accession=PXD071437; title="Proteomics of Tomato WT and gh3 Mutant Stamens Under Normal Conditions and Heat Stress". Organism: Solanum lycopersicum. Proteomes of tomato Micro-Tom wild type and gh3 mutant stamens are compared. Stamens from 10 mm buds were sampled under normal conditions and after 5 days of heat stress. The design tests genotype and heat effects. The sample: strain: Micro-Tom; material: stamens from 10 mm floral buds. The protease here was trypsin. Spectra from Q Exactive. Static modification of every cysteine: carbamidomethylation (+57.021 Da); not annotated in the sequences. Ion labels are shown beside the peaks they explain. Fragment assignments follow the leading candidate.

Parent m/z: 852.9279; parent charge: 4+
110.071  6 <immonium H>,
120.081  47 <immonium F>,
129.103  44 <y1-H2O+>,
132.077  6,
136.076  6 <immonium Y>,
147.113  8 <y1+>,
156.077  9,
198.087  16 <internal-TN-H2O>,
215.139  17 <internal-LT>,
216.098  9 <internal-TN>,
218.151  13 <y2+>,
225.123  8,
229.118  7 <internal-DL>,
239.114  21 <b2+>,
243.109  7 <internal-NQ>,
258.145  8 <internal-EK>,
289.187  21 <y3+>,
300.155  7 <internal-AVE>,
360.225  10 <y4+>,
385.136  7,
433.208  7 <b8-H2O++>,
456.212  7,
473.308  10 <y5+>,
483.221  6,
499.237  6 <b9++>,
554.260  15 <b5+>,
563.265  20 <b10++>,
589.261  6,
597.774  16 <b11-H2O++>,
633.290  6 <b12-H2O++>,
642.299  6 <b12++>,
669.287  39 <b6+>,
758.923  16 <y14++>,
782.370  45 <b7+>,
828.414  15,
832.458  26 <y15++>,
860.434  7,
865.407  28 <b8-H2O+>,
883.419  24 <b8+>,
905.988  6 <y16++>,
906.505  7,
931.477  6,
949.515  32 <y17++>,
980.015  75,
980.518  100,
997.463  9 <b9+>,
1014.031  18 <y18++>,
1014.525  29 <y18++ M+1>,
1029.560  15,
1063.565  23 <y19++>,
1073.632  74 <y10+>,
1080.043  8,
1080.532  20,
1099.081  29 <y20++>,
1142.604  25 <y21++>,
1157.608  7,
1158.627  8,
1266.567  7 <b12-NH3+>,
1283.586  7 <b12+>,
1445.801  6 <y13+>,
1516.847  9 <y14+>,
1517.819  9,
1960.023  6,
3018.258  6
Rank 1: THSDLDLTNQSAVESFFADEKPQYVILAAAK - 0.99
Chemical formula: C152H234N38O51
Mass error: -1.8 ppm
Organism: Solanum lycopersicum
Measured neutral mass: 3407.682 Da
Residues whose order the peaks leave open: T1-H2, S3-L5, D19-K21, P22-I26